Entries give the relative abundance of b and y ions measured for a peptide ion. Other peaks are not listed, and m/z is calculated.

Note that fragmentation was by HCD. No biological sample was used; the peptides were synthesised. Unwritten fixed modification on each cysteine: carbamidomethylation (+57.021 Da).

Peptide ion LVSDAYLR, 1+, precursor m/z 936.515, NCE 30
m/z=649.319 I=120 ann=b6
m/z=522.303 I=999 ann=y4
m/z=486.256 I=90 ann=b5
m/z=451.266 I=50 ann=y3
m/z=415.219 I=40 ann=b4
m/z=288.203 I=50 ann=y2
m/z=213.160 I=40 ann=b2
m/z=175.119 I=340 ann=y1

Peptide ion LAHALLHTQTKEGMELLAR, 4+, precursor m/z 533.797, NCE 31
m/z=1147.614 I=118 ann=y10
m/z=1046.566 I=118 ann=y9
m/z=918.471 I=382 ann=y8
m/z=905.996 I=235 ann=y16^2
m/z=887.469 I=59 ann=b16^2
m/z=870.477 I=118 ann=y15^2
m/z=813.935 I=206 ann=y14^2
m/z=789.429 I=470 ann=y7
m/z=757.393 I=323 ann=y13^2
m/z=732.407 I=176 ann=y6
m/z=688.864 I=588 ann=y12^2
m/z=673.698 I=264 ann=y18^3
m/z=650.019 I=735 ann=y17^3
m/z=619.393 I=206 ann=b6
m/z=604.333 I=529 ann=y16^3
m/z=601.367 I=911 ann=y5
m/z=574.311 I=206 ann=y10^2
m/z=542.959 I=29 ann=y14^3
m/z=523.787 I=147 ann=y9^2
m/z=506.309 I=264 ann=b5
m/z=505.265 I=206 ann=y13^3
m/z=472.324 I=999 ann=y4
m/z=467.593 I=147 ann=b13^3
m/z=448.586 I=29 ann=b12^3
m/z=429.253 I=29 ann=b8^2
m/z=393.224 I=206 ann=b4
m/z=378.729 I=235 ann=b7^2
m/z=359.240 I=852 ann=y3
m/z=322.187 I=529 ann=b3
m/z=246.156 I=470 ann=y2
m/z=236.666 I=59 ann=y4^2
m/z=185.128 I=323 ann=b2
m/z=180.124 I=29 ann=y3^2
m/z=175.119 I=353 ann=y1

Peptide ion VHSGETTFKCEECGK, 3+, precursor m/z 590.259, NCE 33
m/z=1445.604 I=20 ann=y12
m/z=1259.539 I=40 ann=y10
m/z=1158.492 I=80 ann=y9
m/z=1057.444 I=140 ann=y8
m/z=910.376 I=270 ann=y7
m/z=859.394 I=40 ann=b8
m/z=835.351 I=70 ann=y14^2
m/z=811.832 I=20 ann=b14^2
m/z=782.281 I=649 ann=y6
m/z=766.821 I=999 ann=y13^2
m/z=723.305 I=170 ann=y12^2
m/z=712.326 I=70 ann=b7
m/z=703.306 I=20 ann=b12^2
m/z=694.795 I=30 ann=y11^2
m/z=630.273 I=180 ann=y10^2
m/z=622.250 I=140 ann=y5
m/z=611.278 I=30 ann=b6
m/z=579.750 I=50 ann=y9^2
m/z=574.264 I=20 ann=b10^2
m/z=529.226 I=100 ann=y8^2
m/z=510.231 I=50 ann=b5
m/z=493.208 I=160 ann=y4
m/z=455.691 I=120 ann=y7^2
m/z=391.644 I=60 ann=y6^2
m/z=364.165 I=320 ann=y3
m/z=324.167 I=70 ann=b3
m/z=237.135 I=849 ann=b2
m/z=204.134 I=210 ann=y2
m/z=147.113 I=110 ann=y1

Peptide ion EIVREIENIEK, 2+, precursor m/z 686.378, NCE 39
m/z=1225.642 I=110 ann=b10
m/z=1129.621 I=20 ann=y9
m/z=1096.600 I=100 ann=b9
m/z=983.516 I=999 ann=b8
m/z=869.473 I=529 ann=b7
m/z=740.430 I=140 ann=b6
m/z=632.325 I=10 ann=y5
m/z=627.346 I=150 ann=b5
m/z=548.803 I=10 ann=b9^2
m/z=503.282 I=20 ann=y4
m/z=498.303 I=70 ann=b4
m/z=389.239 I=30 ann=y3
m/z=342.202 I=20 ann=b3
m/z=276.155 I=130 ann=y2
m/z=243.134 I=110 ann=b2
m/z=147.113 I=250 ann=y1

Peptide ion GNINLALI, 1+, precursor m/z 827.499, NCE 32
m/z=696.404 I=447 ann=b7
m/z=583.320 I=999 ann=b6
m/z=512.283 I=987 ann=b5
m/z=399.199 I=811 ann=b4
m/z=285.156 I=752 ann=b3
m/z=245.186 I=165 ann=y2
m/z=172.072 I=540 ann=b2

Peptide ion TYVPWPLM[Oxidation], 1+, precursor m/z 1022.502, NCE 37
m/z=659.322 I=40 ann=y5
m/z=562.269 I=80 ann=y4
m/z=461.239 I=20 ann=b4
m/z=376.190 I=999 ann=y3
m/z=364.187 I=20 ann=b3
m/z=279.137 I=420 ann=y2
m/z=265.118 I=190 ann=b2
m/z=166.053 I=470 ann=y1

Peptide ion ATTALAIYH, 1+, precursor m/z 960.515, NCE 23
m/z=805.445 I=470 ann=b8
m/z=642.382 I=999 ann=b7
m/z=616.345 I=110 ann=y5
m/z=529.298 I=959 ann=b6
m/z=503.261 I=300 ann=y4
m/z=458.261 I=210 ann=b5
m/z=432.224 I=400 ann=y3
m/z=319.140 I=649 ann=y2
m/z=156.077 I=180 ann=y1

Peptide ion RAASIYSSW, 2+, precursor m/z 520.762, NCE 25
m/z=836.426 I=999 ann=b8
m/z=749.394 I=589 ann=b7
m/z=662.362 I=559 ann=b6
m/z=542.225 I=50 ann=y4
m/z=499.299 I=340 ann=b5
m/z=386.215 I=20 ann=b4
m/z=379.161 I=80 ann=y3
m/z=375.201 I=30 ann=b7^2
m/z=331.685 I=30 ann=b6^2
m/z=299.183 I=20 ann=b3
m/z=292.129 I=519 ann=y2
m/z=205.097 I=879 ann=y1

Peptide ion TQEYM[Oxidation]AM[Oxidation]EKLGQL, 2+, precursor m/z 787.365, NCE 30
m/z=1314.570 I=160 ann=b11
m/z=1257.549 I=240 ann=b10
m/z=1215.575 I=569 ann=y10
m/z=1144.465 I=150 ann=b9
m/z=1052.511 I=639 ann=y9
m/z=1016.370 I=140 ann=b8
m/z=905.476 I=999 ann=y8
m/z=834.439 I=619 ann=y7
m/z=740.292 I=110 ann=b6
m/z=721.818 I=130 ann=b12^2
m/z=687.404 I=420 ann=y6
m/z=669.255 I=230 ann=b5
m/z=657.789 I=130 ann=b11^2
m/z=629.278 I=60 ann=b10^2
m/z=608.291 I=350 ann=y10^2
m/z=558.361 I=599 ann=y5
m/z=526.759 I=80 ann=y9^2
m/z=522.219 I=180 ann=b4
m/z=430.266 I=150 ann=y4
m/z=359.156 I=410 ann=b3
m/z=317.182 I=290 ann=y3
m/z=260.160 I=280 ann=y2
m/z=230.114 I=490 ann=b2
m/z=132.102 I=50 ann=y1

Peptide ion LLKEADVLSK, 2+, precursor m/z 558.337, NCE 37
m/z=1002.583 I=120 ann=y9
m/z=889.499 I=789 ann=y8
m/z=882.529 I=20 ann=b8
m/z=769.445 I=150 ann=b7
m/z=761.404 I=999 ann=y7
m/z=670.377 I=130 ann=b6
m/z=632.361 I=490 ann=y6
m/z=561.324 I=160 ann=y5
m/z=555.350 I=50 ann=b5
m/z=501.795 I=150 ann=y9^2
m/z=484.313 I=130 ann=b4
m/z=446.297 I=370 ann=y4
m/z=445.253 I=559 ann=y8^2
m/z=355.270 I=30 ann=b3
m/z=347.229 I=400 ann=y3
m/z=234.145 I=899 ann=y2
m/z=227.175 I=170 ann=b2
m/z=147.113 I=340 ann=y1